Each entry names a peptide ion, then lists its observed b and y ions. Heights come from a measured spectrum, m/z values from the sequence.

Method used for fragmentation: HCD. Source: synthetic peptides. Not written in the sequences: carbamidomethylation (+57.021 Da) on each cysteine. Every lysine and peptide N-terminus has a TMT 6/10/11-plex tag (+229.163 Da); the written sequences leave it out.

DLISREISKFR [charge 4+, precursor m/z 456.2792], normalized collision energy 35
493.307;999 y10 3+, 458.281;939 b2, 345.197;619 b1, 500.977;549 b9 3+,
549.999;549 b10 3+, 175.119;430 y1, 504.806;410 y6 2+, 440.284;400 y5 2+,
571.365;200 b3, 383.742;160 y4 2+, 407.753;160 b5 2+, 472.274;150 b6 2+,
417.917;50 y8 3+, 455.612;50 y9 3+, 658.397;50 b4, 322.187;40 y2,
388.907;40 y7 3+, 528.816;40 b7 2+, 340.226;20 y3 2+, 626.372;20 y8 2+

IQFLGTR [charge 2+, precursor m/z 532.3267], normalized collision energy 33
175.119;999 y1, 721.399;869 y6, 618.381;849 b3, 731.465;839 b4,
788.487;759 b5, 343.254;709 b1, 471.313;589 b2, 889.534;529 b6,
593.341;250 y5, 333.188;130 y3, 446.272;110 y4, 276.167;40 y2

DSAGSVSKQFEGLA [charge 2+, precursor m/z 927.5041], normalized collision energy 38
345.197;999 b1, 647.320;549 b5, 659.872;480 b9 2+, 432.229;460 b2,
595.843;320 b8 2+, 503.266;300 b3, 560.288;280 b4, 746.388;280 b6,
797.927;270 b11 2+, 826.438;270 b12 2+, 833.420;190 b7, 733.406;180 b10 2+,
604.348;120 y9 2+, 882.980;80 b13 2+, 1108.620;80 y8, 1021.588;50 y7,
1351.742;40 y11, 203.139;30 y2, 1207.688;30 y9, 1509.811;30 y13,
1190.678;20 b8, 1294.720;20 y10

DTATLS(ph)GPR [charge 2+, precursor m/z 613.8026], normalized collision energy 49
175.119;999 y1, 517.282;340 b3, 345.197;270 b1, 446.245;270 b2,
618.330;200 b4, 272.172;120 y2, 329.193;120 y3

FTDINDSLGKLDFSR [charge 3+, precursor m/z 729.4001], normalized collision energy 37
626.367;999 y9 2+, 409.219;969 y3, 593.313;749 b3, 889.490;619 b12 2+,
935.467;500 b6, 797.444;430 y12 2+, 175.119;280 y1, 1006.541;230 b14 2+,
377.239;210 b1, 706.397;180 b4, 905.481;180 y14 2+, 775.435;140 b10 2+,
526.309;110 y7 2+, 1022.499;110 b7, 1051.610;110 y7, 820.440;100 b5,
478.286;90 b2, 524.246;80 y4, 637.330;70 y5, 740.901;70 y11 2+,
854.957;70 y13 2+, 582.851;60 y8 2+, 683.880;60 y10 2+, 831.977;60 b11 2+,
262.151;50 y2, 1251.726;50 y9, 963.025;40 b13 2+, 1480.796;40 y11,
497.798;30 y6 2+, 1164.694;30 y8, 1192.605;30 b9, 1366.753;20 y10

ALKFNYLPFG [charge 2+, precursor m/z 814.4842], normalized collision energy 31
654.908;999 b7 2+, 598.366;619 b6 2+, 320.160;290 y3, 516.834;130 b5 2+,
1308.808;80 b7, 776.968;60 b9 2+, 1195.724;50 b6, 223.108;40 y2,
433.245;30 y4, 703.434;30 b8 2+, 301.207;20 b1, 771.549;20 b3,
1032.661;20 b5, 414.291;10 b2, 918.618;10 b4

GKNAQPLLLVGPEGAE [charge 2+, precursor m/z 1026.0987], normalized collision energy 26
746.984;999 b10 2+, 697.450;769 b9 2+, 559.236;729 y6, 640.908;480 b8 2+,
952.572;410 b15 2+, 1492.962;340 b10, 775.495;320 b11 2+, 502.214;250 y5,
917.054;250 b14 2+, 658.304;210 y7, 957.588;200 b5, 888.543;180 b13 2+,
1280.809;180 b8, 1167.725;140 b7, 771.388;130 y8, 1393.893;130 b9

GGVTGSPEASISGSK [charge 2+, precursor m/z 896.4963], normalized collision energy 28
688.383;999 b6, 1104.610;639 y9, 443.282;579 b3, 607.361;559 y4,
878.514;490 y7, 544.329;410 b4, 376.276;340 y1, 520.329;330 y3,
914.478;320 b8, 807.477;280 y6, 601.351;230 b5, 1185.631;180 b11,
1349.711;180 y12, 720.445;170 y5, 1248.663;170 y11, 344.213;160 b2,
463.308;140 y2, 985.515;130 b9, 1072.547;130 b10, 287.192;110 b1,
1191.642;90 y10, 1272.663;90 b12, 552.809;70 y9 2+, 1007.557;60 y8

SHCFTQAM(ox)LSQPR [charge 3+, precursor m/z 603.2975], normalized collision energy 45
454.261;999 b2, 317.202;470 b1, 307.650;350 b3 2+, 614.292;270 b3,
272.172;240 y2, 487.262;230 y4, 600.346;190 y5, 175.119;180 y1,
227.634;170 b2 2+, 400.230;60 y3, 761.360;60 b4, 381.184;40 b4 2+,
431.708;40 b5 2+, 495.737;30 b6 2+, 862.408;20 b5, 531.255;10 b7 2+,
747.382;10 y6

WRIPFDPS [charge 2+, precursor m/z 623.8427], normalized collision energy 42
522.795;999 b6 2+, 203.103;410 y2, 572.351;110 b2, 391.747;90 b4 2+,
416.250;90 b1, 465.282;90 b5 2+, 1044.583;70 b6, 318.130;50 y3,
562.251;30 y5, 929.556;30 b5, 685.435;20 b3, 782.487;10 b4

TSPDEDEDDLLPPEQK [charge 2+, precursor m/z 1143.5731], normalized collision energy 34
827.482;999 y5, 630.330;140 b4, 1233.496;140 b9, 1459.664;140 b11,
418.250;110 b2, 504.334;110 y2, 730.430;110 y4, 874.399;100 b6,
376.276;90 y1, 1346.580;90 b10, 331.218;70 b1, 1118.469;60 b8,
940.567;50 y6, 759.372;40 b5, 1053.651;40 y7, 633.377;30 y3,
1168.677;30 y8, 1003.442;20 b7

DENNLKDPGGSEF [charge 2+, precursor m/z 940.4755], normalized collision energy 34
644.351;999 b7 2+, 345.197;170 b1, 593.257;110 y6, 586.837;100 b6 2+,
702.326;100 b4, 474.240;80 b2, 815.410;60 b5, 588.283;50 b3,
1287.694;50 b7, 721.388;40 b9 2+, 749.899;40 b10 2+, 857.936;40 b12 2+,
793.415;30 b11 2+, 1065.541;30 y8, 708.284;10 y7, 1172.668;10 b6